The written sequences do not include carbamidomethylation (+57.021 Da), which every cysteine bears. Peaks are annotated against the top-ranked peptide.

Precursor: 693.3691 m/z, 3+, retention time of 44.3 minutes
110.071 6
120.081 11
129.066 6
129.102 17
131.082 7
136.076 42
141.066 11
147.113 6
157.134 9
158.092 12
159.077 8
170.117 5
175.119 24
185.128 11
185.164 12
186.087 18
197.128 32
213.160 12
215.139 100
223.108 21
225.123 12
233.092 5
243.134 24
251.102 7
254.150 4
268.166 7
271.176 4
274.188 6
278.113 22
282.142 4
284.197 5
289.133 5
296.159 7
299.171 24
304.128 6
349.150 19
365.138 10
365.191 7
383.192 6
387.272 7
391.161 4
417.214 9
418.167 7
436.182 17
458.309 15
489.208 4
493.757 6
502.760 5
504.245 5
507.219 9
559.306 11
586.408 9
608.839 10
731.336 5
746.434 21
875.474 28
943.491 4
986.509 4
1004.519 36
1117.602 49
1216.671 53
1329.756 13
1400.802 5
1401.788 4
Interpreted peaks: [(131.082, "internal AS-CO"), (136.076, "imm. Y"), (141.066, "internal AS-H2O"), (157.134, "internal LA-CO"), (158.092, "y1-NH3"), (159.077, "internal AS"), (175.119, "y1"), (185.128, "internal LA"), (185.164, "internal IV-CO"), (186.087, "internal NA"), (213.160, "internal IV"), (215.139, "a2"), (223.108, "internal SY-CO"), (225.123, "b2-H2O"), (233.092, "internal SY-H2O"), (243.134, "b2"), (251.102, "internal SY"), (274.188, "y2"), (278.113, "internal YN"), (284.197, "internal AIV"), (289.133, "internal CK"), (296.159, "b3-H2O"), (299.171, "internal NAI"), (349.150, "internal YNA"), (383.192, "b4-H2O"), (387.272, "y3"), (436.182, "internal ASYN"), (458.309, "y4"), (493.757, "y8-H2O++"), (502.760, "y8++"), (559.306, "y9++"), (586.408, "y5"), (608.839, "y10++"), (731.336, "b7-H2O"), (746.434, "y6"), (875.474, "y7"), (943.491, "b9-H2O"), (986.509, "y8-H2O"), (1004.519, "y8"), (1117.602, "y9"), (1216.671, "y10"), (1329.756, "y11"), (1400.802, "y12")]
Leading candidate: ELASYNAIVLEECKALVR
Estimated probability: 99%
Mods: only the fixed ones | Backbone bonds with an ion: 13 of 17 | Precursor neutral mass: 2077.085 Da

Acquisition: The sample: run type: standard. Dissociation method: HCD. The peptides are synthetic standards.